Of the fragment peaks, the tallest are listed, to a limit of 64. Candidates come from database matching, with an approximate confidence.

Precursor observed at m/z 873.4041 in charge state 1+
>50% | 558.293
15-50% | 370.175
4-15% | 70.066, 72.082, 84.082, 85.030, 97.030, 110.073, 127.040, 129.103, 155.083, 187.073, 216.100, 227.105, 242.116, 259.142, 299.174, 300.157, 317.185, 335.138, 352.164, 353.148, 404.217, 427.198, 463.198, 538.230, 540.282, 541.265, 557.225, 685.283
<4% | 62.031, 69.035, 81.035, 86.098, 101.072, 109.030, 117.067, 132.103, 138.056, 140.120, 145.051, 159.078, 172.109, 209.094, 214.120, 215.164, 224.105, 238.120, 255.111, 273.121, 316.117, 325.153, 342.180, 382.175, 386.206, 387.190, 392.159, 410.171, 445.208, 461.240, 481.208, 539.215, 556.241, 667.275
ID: GEEPGSQGL (99%)
Molecular formula: C35H56N10O16
Precursor mass error: +10.6 ppm
Explained intensity: 66%
Backbone bonds with an ion: 7 of 8
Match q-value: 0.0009
Measured neutral mass: 872.397 Da
Fragment matches: y1 +L = 132.103 | y3 +QG = 317.185 | y4 +S = 404.217 | y5 +G = 461.240 | y6 +P = 558.293 | b2 +GE = 187.073 | b3 +E = 316.117 | b6 +PGS = 557.225 | b7 +Q = 685.283 | y3-18 = 299.174 | y4-18 = 386.206 | y4-17 = 387.190 | y6-18 = 540.282 | y6-17 = 541.265 | b6-18 = 539.215 | b7-18 = 667.275 | a2 = 159.078 | int PG = 155.083 | int EP-18 = 209.094 | int SQ = 216.100 | int PGS-18 = 224.105 | int EP = 227.105 | int PGS = 242.116 | int GSQ-18 = 255.111 | int GSQ = 273.121 | int PGSQ = 370.175 | int PGSQG = 427.198 | imm(P) = 70.066 | imm(L/I) = 86.098 | imm(Q) = 101.072

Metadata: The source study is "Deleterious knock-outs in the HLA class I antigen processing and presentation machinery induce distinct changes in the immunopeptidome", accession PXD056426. Species of origin: Homo sapiens. Recorded for this sample: strain: HAP1; material: cultured cells; extract: HLA class I immunopeptides (W6/32 immunoprecipitation). Proteolytic digestion was not part of the sample preparation. MS/MS on Q Exactive HF, fragmentation by HCD.